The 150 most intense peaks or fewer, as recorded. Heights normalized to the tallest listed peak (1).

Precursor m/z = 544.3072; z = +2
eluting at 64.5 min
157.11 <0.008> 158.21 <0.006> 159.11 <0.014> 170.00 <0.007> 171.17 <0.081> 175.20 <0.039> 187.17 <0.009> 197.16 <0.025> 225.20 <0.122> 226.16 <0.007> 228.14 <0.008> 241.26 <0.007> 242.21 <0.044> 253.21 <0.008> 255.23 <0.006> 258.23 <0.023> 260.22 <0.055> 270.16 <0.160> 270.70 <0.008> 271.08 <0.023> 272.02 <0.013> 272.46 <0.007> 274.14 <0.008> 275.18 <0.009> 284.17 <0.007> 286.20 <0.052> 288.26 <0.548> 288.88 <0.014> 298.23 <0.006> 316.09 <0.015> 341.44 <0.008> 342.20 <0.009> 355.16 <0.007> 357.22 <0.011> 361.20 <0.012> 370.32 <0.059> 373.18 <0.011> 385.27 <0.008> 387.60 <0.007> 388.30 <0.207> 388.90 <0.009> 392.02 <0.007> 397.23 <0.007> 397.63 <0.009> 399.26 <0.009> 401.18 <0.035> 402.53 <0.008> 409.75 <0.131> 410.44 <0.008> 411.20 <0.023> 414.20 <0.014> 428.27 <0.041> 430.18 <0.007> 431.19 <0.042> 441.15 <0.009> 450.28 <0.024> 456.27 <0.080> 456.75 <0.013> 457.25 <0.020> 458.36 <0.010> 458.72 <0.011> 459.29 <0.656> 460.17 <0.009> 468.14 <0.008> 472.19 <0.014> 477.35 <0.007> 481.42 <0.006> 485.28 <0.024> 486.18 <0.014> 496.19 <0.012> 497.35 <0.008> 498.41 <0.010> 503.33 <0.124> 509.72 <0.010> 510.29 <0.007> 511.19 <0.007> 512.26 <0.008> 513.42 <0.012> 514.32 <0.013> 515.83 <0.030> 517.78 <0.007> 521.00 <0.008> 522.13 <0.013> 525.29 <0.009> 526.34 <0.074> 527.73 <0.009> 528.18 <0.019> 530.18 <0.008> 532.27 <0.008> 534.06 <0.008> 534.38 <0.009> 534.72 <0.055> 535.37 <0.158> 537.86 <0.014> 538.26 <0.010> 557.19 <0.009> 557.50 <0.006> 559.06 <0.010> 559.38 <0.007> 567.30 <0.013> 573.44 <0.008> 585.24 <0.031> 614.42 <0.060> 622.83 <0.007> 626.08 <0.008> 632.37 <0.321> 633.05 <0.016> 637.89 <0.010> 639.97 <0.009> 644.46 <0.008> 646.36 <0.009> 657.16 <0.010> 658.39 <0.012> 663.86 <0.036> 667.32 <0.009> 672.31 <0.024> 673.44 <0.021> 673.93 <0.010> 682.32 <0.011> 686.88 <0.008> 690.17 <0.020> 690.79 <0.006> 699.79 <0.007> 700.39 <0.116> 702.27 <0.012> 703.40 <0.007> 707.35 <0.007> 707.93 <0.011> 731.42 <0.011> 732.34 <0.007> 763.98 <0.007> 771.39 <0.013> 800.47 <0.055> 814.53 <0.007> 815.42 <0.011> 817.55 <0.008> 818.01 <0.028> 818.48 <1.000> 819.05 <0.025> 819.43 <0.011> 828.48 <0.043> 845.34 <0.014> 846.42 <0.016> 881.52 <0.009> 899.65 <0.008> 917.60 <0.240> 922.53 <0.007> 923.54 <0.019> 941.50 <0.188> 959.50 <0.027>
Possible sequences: {"GLVWEDKLK": "high, 99%"}
Modified residues: none
Chemical formula: C51H82N12O14
Matched intensity: 62%
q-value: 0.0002
Source protein: ferredoxin--NADP(+) reductase (AB1Y20_018307, A0AB34JQG2)
Precursor neutral mass: 1086.600 Da
Stretches of unproven order: none
Annotation:
818.48,y6
459.29,y7^2+
632.37,y5
917.60,y7
388.30,y3
941.50,b8
270.16,b3
535.37,parent-H2O^2+
409.75,y6^2+
503.33,y4
700.39,b6
171.17,b2
456.27,b4
614.42,y5-H2O
370.32,y3-H2O
260.22,y2
828.48,b7
428.27,a4
585.24,b5
515.83,y8^2+
672.31,a6
485.28,y4-H2O

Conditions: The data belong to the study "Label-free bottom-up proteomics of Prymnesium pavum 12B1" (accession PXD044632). The sample was taken from Prymnesium parvum. Sample conditions: strain: 12B1; material: lyophilized cell pellet; extract: tryptic peptides (urea/SDS lysate). The proteins had been digested by trypsin. Spectra were acquired by CID fragmentation; the instrument was Orbitrap Fusion. Fragment tolerance: 0.5 m/z.